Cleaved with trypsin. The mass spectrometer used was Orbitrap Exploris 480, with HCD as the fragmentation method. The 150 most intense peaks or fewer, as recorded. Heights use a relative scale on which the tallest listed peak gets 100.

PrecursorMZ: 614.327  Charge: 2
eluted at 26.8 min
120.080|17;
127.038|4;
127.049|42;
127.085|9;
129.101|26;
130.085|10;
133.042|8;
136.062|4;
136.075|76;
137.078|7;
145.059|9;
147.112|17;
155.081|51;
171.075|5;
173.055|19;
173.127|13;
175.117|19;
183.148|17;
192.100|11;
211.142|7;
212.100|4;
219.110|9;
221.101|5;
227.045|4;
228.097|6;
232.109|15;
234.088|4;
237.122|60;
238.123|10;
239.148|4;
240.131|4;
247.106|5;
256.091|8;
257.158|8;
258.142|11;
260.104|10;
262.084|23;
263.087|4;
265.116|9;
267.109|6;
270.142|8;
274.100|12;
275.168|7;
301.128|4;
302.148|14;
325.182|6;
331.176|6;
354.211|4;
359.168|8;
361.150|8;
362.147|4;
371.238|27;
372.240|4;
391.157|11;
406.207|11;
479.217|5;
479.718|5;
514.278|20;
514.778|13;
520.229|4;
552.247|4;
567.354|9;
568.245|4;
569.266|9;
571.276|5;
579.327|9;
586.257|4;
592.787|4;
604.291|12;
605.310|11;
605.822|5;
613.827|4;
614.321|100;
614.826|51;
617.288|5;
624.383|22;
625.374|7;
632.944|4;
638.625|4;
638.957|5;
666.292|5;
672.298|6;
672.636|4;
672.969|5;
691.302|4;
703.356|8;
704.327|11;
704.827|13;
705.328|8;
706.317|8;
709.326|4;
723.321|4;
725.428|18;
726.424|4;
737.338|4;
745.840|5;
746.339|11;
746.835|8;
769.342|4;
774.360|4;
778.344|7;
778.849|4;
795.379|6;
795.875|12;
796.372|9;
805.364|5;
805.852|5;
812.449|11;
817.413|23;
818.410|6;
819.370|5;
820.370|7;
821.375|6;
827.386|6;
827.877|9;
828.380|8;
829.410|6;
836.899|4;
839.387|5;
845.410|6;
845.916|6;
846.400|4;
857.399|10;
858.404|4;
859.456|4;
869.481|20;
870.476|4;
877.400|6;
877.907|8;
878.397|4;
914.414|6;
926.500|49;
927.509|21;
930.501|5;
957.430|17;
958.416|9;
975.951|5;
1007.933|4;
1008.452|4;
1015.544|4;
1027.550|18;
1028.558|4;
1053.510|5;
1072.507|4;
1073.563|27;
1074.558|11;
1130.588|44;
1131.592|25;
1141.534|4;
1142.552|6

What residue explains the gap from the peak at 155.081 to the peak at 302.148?
It works out to 147.067, which fits phenylalanine (F) (residue mass 147.068).

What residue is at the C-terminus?
Arginine [R].

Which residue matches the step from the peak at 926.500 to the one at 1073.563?
It works out to 147.063, which fits phenylalanine (F) (residue mass 147.068).

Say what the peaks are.
  175.117 y1 +R
  371.238 y3 +PV
  567.354 y5 +PV
  624.383 y6 +G
  725.428 y7 +T
  812.449 y8 +S
  869.481 y9 +G
  926.500 y10 +G
  1073.563 y11 +F
  1130.588 y12 +G
  155.081 b2 +PG
  302.148 b3 +F
  359.168 b4 +G
  857.399 b10
  1053.510 b12 +PV
  257.158 y2-NH3
  354.211 y3-NH3
  586.257 b7-H2O
  839.387 b10-H2O
  127.085 a2
  331.176 a4
  829.410 a10
  605.310 parent-H2O 2+
  614.321 parent 2+
  120.080 imm(F)
  372.240 y3 isotope
  614.826 parent 2+ isotope
  858.404 b10 isotope
  927.509 y10 isotope
  1074.558 y11 isotope
  1131.592 y12 isotope

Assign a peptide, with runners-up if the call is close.
1) PGFGGSTGPVPVR | 0.99

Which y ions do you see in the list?
y1, y3, y5, y6, y7, y8, y9, y10, y11 and y12.

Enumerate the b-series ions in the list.
b2, b3, b4, b10 and b12.

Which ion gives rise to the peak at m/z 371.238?
You are looking at y3 at m/z 371.238, which corresponds to the last 3 residues (PVR), charge 1+.